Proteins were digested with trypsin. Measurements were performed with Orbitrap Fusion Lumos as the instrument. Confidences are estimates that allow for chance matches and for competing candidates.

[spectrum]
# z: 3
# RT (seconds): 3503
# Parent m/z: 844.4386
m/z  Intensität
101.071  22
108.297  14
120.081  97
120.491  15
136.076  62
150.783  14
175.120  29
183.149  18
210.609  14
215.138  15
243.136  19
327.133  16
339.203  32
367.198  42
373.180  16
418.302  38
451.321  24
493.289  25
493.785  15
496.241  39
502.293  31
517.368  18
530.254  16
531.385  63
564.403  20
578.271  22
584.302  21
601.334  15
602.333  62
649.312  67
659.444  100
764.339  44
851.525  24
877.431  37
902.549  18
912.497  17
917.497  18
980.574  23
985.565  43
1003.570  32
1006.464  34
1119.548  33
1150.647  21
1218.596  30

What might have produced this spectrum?
- [+304.2071]-LLQQDTFYVIELDAGMQSR - 0.90

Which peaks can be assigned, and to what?
ion	m/z
y1	175.120
y5	578.271
y6	649.312
y7	764.339
y8	877.431
y9	1006.464
y10	1119.548
b1	418.302
b2	531.385
b3	659.444
b6	1003.570
b7	1150.647
y3-NH3	373.180
b6-H2O	985.565
internal-IE-CO	215.138
internal-IE	243.136
immonium Q	101.071
immonium F	120.081
immonium Y	136.076

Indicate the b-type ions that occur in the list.
b1, b2, b3, b6 and b7.

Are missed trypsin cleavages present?
It has none.